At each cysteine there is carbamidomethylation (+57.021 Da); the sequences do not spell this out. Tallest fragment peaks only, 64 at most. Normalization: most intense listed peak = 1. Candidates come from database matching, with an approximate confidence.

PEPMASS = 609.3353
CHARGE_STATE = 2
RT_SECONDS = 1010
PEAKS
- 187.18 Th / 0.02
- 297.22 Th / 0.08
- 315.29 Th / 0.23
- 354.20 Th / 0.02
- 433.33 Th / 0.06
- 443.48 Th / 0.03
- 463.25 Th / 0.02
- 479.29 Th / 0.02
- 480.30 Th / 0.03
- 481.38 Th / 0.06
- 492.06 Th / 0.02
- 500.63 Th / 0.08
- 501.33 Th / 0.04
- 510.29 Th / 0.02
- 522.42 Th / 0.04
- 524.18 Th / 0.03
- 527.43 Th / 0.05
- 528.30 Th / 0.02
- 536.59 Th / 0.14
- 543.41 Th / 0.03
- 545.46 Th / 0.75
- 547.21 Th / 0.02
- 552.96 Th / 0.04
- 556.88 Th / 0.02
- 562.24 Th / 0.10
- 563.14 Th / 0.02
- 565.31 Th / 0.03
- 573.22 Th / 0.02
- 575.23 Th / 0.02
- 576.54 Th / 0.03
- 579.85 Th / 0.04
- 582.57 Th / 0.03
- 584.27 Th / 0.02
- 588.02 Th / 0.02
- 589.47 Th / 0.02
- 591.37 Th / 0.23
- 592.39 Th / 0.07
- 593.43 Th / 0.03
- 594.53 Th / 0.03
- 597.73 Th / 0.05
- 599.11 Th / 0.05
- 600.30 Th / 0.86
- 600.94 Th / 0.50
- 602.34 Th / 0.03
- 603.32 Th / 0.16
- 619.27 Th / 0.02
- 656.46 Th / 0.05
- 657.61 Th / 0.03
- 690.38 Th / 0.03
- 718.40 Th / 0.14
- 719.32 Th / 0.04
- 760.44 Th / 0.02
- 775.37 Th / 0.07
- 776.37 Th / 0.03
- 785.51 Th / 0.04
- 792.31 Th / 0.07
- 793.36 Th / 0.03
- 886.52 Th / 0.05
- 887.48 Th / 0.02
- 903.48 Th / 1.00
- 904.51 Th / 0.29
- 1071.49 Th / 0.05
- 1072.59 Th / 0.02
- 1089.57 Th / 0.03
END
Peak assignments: y3 +PAK = 315.29 | y7 = 656.46 | y8 +E = 785.51 | b3 +RFE = 433.33 | b4 +E = 562.24 | b5 +G = 619.27 | b6 +V = 718.40 | b7 +G = 775.37 | b8 +K = 903.48 | b10 +PA = 1071.49 | b10++ = 536.59 | y3-H2O = 297.22 | b4-NH3 = 545.46 | b5-NH3 = 602.34 | b8-NH3 = 886.52 | a5 = 591.37 | y5 or b9++ = 500.63 | p-H2O++ = 600.30 | b4 M+1 = 563.14 | y7 M+1 = 657.61 | b6 M+1 = 719.32 | b7 M+1 = 776.37 | b8-NH3 M+1 = 887.48 | b8 M+1 = 904.51 | b10 M+1 = 1072.59
Leading candidate: RFEEGVGKPAK - firm
Cleavages seen: 7 of 10 | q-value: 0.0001 | Species: Mus musculus | Observed mass: 1216.656 Da | Residues the ladder does not order: R1-E3, P9-A10

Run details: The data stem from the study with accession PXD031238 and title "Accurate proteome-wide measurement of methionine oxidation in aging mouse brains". Source species: Mus musculus. Conditions of this sample: strain: C57BL/6; material: brain cortex. The enzyme used for digestion was trypsin. Mass spectrometer: Orbitrap Fusion Lumos. Fragmentation method: CID. Expect fragment mass errors of up to 0.5 m/z.